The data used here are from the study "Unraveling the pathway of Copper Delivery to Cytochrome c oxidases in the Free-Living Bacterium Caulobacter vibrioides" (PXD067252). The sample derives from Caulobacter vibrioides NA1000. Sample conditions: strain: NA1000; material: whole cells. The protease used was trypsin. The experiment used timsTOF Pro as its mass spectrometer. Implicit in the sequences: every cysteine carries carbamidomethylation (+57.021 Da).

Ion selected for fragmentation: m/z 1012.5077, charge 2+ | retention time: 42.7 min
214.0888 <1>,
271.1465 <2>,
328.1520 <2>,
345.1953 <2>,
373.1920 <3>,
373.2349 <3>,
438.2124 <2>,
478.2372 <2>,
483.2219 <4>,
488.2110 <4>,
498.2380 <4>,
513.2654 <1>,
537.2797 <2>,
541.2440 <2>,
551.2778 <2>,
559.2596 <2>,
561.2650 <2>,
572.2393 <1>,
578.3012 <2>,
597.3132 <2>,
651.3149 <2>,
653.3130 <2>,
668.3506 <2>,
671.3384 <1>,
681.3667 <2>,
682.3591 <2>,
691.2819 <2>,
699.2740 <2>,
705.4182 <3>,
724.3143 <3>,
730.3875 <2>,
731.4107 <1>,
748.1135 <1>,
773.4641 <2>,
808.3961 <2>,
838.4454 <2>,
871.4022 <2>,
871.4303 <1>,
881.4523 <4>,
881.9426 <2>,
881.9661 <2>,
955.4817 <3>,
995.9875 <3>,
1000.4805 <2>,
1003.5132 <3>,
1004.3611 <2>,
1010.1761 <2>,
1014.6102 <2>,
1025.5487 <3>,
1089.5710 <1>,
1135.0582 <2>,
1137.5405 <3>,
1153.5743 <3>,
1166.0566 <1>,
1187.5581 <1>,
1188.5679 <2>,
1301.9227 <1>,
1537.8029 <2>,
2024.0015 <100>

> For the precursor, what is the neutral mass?
By the relation M = (m/z − 1.00728) × 2, M is 2023.001 Da.

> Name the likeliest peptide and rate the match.
DFGPAAQAIEWGIAVHEGR [0.99]

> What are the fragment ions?
2024.0015 -> precursor+; 498.2380 -> y4+; 881.4523 -> y17++; 488.2110 -> b5+; 1003.5132 -> precursor-H2O++; 1153.5743 -> y10+; 541.2440 -> b6-H2O+; 559.2596 -> b6+; 651.3149 -> y6-NH3+; 838.4454 -> y8+; 597.3132 -> y5+; 1000.4805 -> b10+; 668.3506 -> y6+; 871.4303 -> b9+

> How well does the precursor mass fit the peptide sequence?
The theoretical m/z is 1012.5029, which gives an error of +4.8 ppm.

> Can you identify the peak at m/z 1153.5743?
That peak, m/z 1153.5743, is y10+: the last 10 residues (EWGIAVHEGR), charge 1+.

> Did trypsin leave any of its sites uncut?
No, none.

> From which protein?
PiuB-related membrane protein (CCNA_03616, A0A0H3CDU1), residues 356 to 374.